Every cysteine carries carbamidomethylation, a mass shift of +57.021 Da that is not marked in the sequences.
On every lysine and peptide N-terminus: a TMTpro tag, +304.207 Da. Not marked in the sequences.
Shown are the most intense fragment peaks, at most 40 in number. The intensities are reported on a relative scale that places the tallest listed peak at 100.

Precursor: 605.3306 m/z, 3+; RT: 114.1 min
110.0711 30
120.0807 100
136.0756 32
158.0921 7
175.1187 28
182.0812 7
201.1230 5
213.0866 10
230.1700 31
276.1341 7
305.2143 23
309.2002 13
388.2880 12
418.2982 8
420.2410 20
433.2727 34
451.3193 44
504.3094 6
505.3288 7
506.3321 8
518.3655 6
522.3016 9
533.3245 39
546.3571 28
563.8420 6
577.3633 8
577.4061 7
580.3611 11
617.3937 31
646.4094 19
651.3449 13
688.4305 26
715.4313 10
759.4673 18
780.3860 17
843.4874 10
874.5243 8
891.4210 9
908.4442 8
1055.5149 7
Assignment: QLAAAFQEEFTVR
Match probability: 99%
Modified residues: only the fixed ones | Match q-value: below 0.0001 | Taxon: Homo sapiens | Observed mass: 1812.970 Da
Assignments:
ion	m/z
imm. F	120.08
b1	433.27
b3	617.39
y1	175.12
b2	546.36
b4	688.43
tag ion	305.21
b5	759.47
y6	780.39
y5	651.34
y7-NH3	891.42
y4	522.30
y7	908.44
y1-NH3	158.09
internal-FQ	276.13
y8	1055.51
a2	518.37
internal-TV	201.12

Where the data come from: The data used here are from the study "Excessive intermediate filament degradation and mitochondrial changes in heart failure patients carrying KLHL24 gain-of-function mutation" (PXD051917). Taxon: Homo sapiens. Peptides were generated by digestion with trypsin. Recorded with HCD fragmentation (instrument: Orbitrap Exploris 480).